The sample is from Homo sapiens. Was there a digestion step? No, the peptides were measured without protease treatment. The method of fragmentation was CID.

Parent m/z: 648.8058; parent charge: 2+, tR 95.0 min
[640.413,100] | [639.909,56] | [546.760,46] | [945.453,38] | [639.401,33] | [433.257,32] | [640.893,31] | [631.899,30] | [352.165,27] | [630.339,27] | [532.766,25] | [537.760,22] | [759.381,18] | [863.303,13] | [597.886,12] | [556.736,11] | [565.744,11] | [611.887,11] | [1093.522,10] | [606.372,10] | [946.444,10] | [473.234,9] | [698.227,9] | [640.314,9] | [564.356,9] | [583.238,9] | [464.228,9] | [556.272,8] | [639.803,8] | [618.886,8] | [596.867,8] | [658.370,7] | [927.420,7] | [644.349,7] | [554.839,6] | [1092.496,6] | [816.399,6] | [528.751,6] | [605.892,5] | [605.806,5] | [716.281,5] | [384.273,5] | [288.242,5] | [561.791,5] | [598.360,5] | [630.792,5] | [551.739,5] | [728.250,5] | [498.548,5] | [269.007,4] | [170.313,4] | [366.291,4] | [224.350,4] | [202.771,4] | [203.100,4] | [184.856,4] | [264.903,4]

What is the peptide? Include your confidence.
RVKMEDGEFW (very high)

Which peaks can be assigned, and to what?
352.165 (y2+) | 384.273 (b3+) | 464.228 (b8-H2O++) | 473.234 (b8++) | 537.760 (b9-H2O++) | 546.760 (b9++) | 639.803 (precursor-H2O++) | 644.349 (b5+) | 759.381 (b6+) | 816.399 (b7+) | 927.420 (b8-H2O+) | 945.453 (b8+) | 1092.496 (b9+)

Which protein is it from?
Calpain-1 catalytic subunit (CAPN1, P07384), residues 326 to 335.